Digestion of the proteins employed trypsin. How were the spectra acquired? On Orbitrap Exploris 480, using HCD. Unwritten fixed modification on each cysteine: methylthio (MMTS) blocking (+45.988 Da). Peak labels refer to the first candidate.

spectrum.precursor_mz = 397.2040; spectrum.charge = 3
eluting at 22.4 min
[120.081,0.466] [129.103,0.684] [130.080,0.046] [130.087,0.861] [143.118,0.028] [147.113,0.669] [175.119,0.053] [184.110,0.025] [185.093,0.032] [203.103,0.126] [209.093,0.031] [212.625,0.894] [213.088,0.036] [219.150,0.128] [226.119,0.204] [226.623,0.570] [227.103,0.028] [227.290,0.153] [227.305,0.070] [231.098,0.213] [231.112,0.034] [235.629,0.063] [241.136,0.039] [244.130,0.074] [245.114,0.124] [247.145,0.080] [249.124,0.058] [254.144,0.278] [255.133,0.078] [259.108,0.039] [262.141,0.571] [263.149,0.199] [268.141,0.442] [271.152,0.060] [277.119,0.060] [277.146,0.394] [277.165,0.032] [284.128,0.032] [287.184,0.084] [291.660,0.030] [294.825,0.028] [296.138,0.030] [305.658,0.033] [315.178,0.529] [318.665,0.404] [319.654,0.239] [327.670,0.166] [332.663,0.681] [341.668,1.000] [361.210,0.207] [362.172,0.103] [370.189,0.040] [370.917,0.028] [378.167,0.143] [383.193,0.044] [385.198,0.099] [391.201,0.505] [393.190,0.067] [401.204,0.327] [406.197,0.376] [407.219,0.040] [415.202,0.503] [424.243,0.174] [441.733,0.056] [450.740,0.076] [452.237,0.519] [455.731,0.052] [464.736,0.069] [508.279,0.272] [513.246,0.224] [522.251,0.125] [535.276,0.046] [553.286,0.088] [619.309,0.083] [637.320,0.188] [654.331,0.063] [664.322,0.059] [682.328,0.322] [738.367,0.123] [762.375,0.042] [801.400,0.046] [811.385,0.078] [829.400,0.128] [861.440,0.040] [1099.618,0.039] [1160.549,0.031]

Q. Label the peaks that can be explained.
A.
m/z 147.113: y1 +K
m/z 262.141: y2 +D
m/z 361.210: y3 +V
m/z 508.279: y4 +F
m/z 637.320: y5 +E
m/z 738.367: y6 +T
m/z 315.178: b3 +RTG
m/z 452.237: b4 +H
m/z 226.623: b4^2
m/z 553.286: b5 +T
m/z 277.146: b5^2
m/z 682.328: b6 +E
m/z 341.668: b6^2
m/z 829.400: b7 +F
m/z 415.202: b7^2
m/z 464.736: b8^2 +V
m/z 522.251: b9^2 +D
m/z 129.103: y1-H2O
m/z 130.087: y1-NH3
m/z 244.130: y2-H2O
m/z 245.114: y2-NH3
m/z 619.309: y5-H2O
m/z 535.276: b5-H2O
m/z 268.141: b5-H2O^2
m/z 664.322: b6-H2O
m/z 332.663: b6-H2O^2
m/z 811.385: b7-H2O
m/z 406.197: b7-H2O^2
m/z 455.731: b8-H2O^2
m/z 513.246: b9-H2O^2
m/z 287.184: a3
m/z 424.243: a4
m/z 654.331: a6
m/z 801.400: a7
m/z 391.201: prec-H2O^3
m/z 203.103: internal TE-CO
m/z 213.088: internal TE-H2O
m/z 219.150: internal FV-CO
m/z 231.098: internal TE
m/z 247.145: internal FV
m/z 249.124: internal EF-CO
m/z 259.108: internal EF-H2O
m/z 277.119: internal EF
m/z 296.138: internal TGH
m/z 362.172: internal FVD
m/z 378.167: internal TEF
m/z 120.081: imm(F)

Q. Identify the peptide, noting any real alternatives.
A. RTGHTEFVDK
Conf.: 99%

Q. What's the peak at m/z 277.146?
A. The peak at m/z 277.146 is b5^2: the first 5 residues (RTGHT), charge 2+.

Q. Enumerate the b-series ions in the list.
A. b3, b4, b5, b6, b7, b8 and b9.